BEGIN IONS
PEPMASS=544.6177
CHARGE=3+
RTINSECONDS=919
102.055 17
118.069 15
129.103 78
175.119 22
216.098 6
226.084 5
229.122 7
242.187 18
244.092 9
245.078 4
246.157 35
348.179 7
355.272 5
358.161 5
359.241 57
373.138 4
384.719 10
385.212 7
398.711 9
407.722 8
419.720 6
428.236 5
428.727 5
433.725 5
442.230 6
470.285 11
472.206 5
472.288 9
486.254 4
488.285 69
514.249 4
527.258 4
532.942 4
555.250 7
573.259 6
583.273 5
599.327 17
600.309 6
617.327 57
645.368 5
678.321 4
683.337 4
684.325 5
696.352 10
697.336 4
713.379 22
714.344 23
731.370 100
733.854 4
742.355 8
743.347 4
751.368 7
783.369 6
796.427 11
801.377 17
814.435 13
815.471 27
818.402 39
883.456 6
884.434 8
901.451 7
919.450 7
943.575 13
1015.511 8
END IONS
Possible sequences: {"IKIDENTSNEEIAR": "high"}
Modifications: none; Molecular formula: C67H114N20O27; Precursor mass error: +9.2 ppm; Intensity explained: 67%; From protein: Conserved hypothetical archaeal protein (MMP0059, Q6M158); Measured neutral mass: 1630.831 Da
Peak assignments:
- 731.370: y6
- 488.285: y4
- 359.241: y3
- 617.327: y5
- 818.402: y7
- 246.157: y2
- 714.344: y6-NH3
- 713.379: b6
- 175.119: y1
- 242.187: b2
- 801.377: y7-NH3
- 102.055: imm E
- 814.435: b7
- 796.427: b7-H2O
- 696.352: b6-NH3
- 398.711: b7-H2O 2+
- 244.092: internal EN
- 407.722: b7 2+
- 1015.511: b9
- 884.434: b8-NH3
- 919.450: y8
- 751.368: y13-NH3 2+
- 442.230: b8-H2O 2+
- 573.259: y10-NH3 2+
- 216.098: internal NT
- 883.456: b8-H2O
- 226.084: internal EN-H2O
- 358.161: internal IDE
- 355.272: b3
- 472.206: internal IDEN
- 245.078: internal DE
- 486.254: internal KIDE
- 373.138: internal NEE

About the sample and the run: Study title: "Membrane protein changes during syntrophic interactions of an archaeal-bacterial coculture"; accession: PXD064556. Species listed for the study: Nitratidesulfovibrio vulgaris str. Hildenborough and Methanococcus maripaludis S2. The enzyme used for digestion was trypsin. Instrument and fragmentation method: Orbitrap Exploris 480, HCD.